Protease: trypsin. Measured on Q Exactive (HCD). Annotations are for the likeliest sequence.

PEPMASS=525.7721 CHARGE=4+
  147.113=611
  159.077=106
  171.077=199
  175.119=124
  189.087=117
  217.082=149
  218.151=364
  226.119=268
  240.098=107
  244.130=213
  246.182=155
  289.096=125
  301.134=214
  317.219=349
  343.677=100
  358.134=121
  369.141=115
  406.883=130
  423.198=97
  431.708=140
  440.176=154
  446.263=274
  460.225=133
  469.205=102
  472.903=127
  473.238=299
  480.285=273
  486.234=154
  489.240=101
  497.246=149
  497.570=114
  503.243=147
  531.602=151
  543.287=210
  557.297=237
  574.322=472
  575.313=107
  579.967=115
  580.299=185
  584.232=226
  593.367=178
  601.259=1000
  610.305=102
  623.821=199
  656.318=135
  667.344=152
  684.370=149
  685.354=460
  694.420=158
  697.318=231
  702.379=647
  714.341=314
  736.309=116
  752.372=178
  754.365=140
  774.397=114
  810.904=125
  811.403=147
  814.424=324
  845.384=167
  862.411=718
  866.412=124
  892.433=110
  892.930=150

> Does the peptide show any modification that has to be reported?
Yes. To report: carbamidomethylation on C12.

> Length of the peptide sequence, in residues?
Peptide length = 18 residues.

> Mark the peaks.
ion	m/z
y1	147.113
y2	218.151
y3	317.219
y14^2+	814.424
b4	473.238
y4	480.285
y14^3+	543.287
b11^2+	623.821
y5	593.367
y6	694.420
b15^2+ M+1	892.930
b2	217.082
b13^3+	503.243
b14^2+ M+1	811.403
b13^2+	754.365
b14^2+	810.904
a2	189.087
b15^2+	892.433

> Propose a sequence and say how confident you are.
TDKQPAQRPSHC(+57.02)TIYVAK
Chance of being right: 99%
Also possible: none

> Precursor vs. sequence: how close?
A theoretical m/z of 525.7718 puts the error at +0.5 ppm.

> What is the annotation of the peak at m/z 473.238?
m/z 473.238 is identified as b4, representing the first 4 residues (TDKQ), charge 1+.